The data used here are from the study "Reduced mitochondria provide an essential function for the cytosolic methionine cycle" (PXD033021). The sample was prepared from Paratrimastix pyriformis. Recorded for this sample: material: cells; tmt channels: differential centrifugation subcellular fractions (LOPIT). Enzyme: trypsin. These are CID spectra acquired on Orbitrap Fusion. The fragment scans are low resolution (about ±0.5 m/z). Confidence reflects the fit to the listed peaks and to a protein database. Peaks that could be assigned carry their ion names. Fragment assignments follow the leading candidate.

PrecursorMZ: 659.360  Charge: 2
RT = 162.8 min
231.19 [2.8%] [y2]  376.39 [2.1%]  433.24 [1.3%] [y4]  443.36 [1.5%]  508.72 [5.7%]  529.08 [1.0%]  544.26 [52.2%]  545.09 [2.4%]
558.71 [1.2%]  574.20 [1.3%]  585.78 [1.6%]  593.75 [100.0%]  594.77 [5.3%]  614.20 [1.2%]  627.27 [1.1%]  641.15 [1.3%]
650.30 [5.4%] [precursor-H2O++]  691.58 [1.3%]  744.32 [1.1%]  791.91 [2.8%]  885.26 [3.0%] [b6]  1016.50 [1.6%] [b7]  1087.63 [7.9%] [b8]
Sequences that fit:
  [TMT6plex]-NVMPDVMAVL, 0.90
Chemical formula: C55[13C]4H101N12[15N]O16S2 | Explained intensity: 11% | Protein match: Glucose-6-phosphate isomerase (GPI, A0SNW8) | Position in protein: 109-118 | Protein's organism: Paratrimastix pyriformis | Order not fixed by the main ion series: N1-V6, V9-L10